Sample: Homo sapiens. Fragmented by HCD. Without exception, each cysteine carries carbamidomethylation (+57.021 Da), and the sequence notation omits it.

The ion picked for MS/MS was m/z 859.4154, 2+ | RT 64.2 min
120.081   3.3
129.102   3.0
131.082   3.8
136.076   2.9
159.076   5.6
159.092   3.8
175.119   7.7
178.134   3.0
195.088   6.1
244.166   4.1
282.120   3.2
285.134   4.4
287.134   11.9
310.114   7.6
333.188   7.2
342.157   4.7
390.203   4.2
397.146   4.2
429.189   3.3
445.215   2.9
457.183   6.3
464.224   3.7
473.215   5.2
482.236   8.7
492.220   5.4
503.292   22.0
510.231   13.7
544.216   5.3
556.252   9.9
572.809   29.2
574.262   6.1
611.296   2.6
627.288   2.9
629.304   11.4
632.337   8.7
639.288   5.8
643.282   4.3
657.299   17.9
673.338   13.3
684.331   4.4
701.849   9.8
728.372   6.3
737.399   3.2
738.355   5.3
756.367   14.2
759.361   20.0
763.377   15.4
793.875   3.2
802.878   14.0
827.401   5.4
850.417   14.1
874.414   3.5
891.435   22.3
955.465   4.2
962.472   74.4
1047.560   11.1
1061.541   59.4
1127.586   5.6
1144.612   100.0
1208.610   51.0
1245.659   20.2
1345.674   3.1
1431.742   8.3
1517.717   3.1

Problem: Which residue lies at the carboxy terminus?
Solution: R, arginine.

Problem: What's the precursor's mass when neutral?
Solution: Computed: 1716.816 Da. Method: (m/z − 1.00728) × 2.

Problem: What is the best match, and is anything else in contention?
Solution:
  LSN[Deamidated]GHFVAQMEGLGTR | 90%

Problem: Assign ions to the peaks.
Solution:
- imm F, 120.08
- internal GT-CO, 131.08
- internal GT, 159.08
- y1, 175.12
- internal GH, 195.09
- internal HF, 285.13
- internal N[Deamidated]GH, 310.11
- y3, 333.19
- internal GHF, 342.16
- internal SN[Deamidated]GH, 397.15
- internal N[Deamidated]GHF, 457.18
- a5, 482.24
- b5-H2O, 492.22
- y5, 503.29
- b5, 510.23
- a6, 629.30
- y6, 632.34
- b6-H2O, 639.29
- b6, 657.30
- y12++, 673.34
- b13-H2O++, 684.33
- y13++, 701.85
- a7, 728.37
- b7-H2O, 738.36
- b7, 756.37
- y14++, 759.36
- y7, 763.38
- y15-H2O++, 793.88
- y15++, 802.88
- b8, 827.40
- prec-H2O++, 850.42
- y8-NH3, 874.41
- y8, 891.44
- b9, 955.47
- y9, 962.47
- y10, 1061.54
- y11, 1208.61
- y12, 1345.67
- y14, 1517.72